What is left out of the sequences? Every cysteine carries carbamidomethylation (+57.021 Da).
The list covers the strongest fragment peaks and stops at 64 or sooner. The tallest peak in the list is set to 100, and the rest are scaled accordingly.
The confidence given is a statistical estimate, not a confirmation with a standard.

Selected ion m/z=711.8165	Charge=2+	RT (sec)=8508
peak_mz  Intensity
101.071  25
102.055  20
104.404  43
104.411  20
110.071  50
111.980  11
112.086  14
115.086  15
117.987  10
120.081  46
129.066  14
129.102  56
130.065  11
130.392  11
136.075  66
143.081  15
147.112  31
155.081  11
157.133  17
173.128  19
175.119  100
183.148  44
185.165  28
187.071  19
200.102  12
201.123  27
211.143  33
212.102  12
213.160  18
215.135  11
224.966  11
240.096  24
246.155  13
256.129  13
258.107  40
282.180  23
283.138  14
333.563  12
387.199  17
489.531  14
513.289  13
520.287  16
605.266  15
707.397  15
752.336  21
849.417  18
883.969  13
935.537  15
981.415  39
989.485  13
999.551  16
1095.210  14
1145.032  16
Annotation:
102.055	a1
112.086	imm R-17
120.081	imm F
175.119	y1
187.071	b2
200.102	internal-GAA
240.096	b3-18
258.107	b3
387.199	y3
605.266	y5
752.336	y6
981.415	y8
Match: EGAAINDFMSPDR, very strong
PTMs: none; Formula: C59H91N17O22S; Theoretical neutral mass: 1421.6245 Da; Precursor mass error: -4.3 ppm; Organism: Bordetella bronchiseptica

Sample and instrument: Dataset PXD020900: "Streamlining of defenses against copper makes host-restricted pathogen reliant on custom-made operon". Species: Bordetella bronchiseptica. Sample details: material: cells; medium: Stainer-Scholte medium. For digestion, trypsin was used. Run on Q Exactive.